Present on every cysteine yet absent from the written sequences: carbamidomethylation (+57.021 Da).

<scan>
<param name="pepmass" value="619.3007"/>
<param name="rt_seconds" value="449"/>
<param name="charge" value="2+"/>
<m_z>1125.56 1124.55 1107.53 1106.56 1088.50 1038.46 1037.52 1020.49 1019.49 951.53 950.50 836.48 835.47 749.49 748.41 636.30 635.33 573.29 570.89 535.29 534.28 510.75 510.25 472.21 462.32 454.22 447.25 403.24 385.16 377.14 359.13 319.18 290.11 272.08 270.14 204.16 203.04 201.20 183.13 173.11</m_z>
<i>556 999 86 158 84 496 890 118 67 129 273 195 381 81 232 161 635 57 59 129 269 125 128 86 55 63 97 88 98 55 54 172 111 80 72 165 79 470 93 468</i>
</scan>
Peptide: ISSDSLTSQDGK (firm)
Theoretical neutral mass: 1236.5834 Da
Error: +2.8 ppm
Bonds covered: 10 of 11
Protein match: DNA-binding protein (Nmar_0644, A9A3B1)
Position in protein: 52-63
Taxon: Nitrosopumilus maritimus
Observed mass: 1236.587 Da
Order not fixed by the main ion series: G11-K12
Fragment annotation: a2 at 173.11 | b2-H2O at 183.13 | b2 at 201.20 | y2 at 204.16 | b3-H2O at 270.14 | y3 at 319.18 | b4-H2O at 385.16 | b4 at 403.24 | y4 at 447.25 | a5 at 462.32 | b5-H2O at 472.21 | y10-H2O++ at 510.25 | y5 at 534.28 | y5 iso1 at 535.29 | y6 at 635.33 | y6 iso1 at 636.30 | y7 at 748.41 | y7 iso1 at 749.49 | y8 at 835.47 | y8 iso1 at 836.48 | y9 at 950.50 | y9 iso1 at 951.53 | y10-H2O at 1019.49 | y10-NH3 at 1020.49 | y10 at 1037.52 | y10 iso1 at 1038.46 | y11-H2O at 1106.56 | y11 at 1124.55 | y11 iso1 at 1125.56

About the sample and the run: The sample was sourced from Nitrosopumilus maritimus SCM1. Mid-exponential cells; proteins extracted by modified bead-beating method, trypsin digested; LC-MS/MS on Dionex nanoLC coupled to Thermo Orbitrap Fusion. Recorded for this sample: strain: SCM1; material: whole cells; medium: trace metal clean medium with 1 mM ammonia. The peptides result from digestion with trypsin. Run on Orbitrap Fusion. MS2 resolution: low (0.5 m/z tolerance).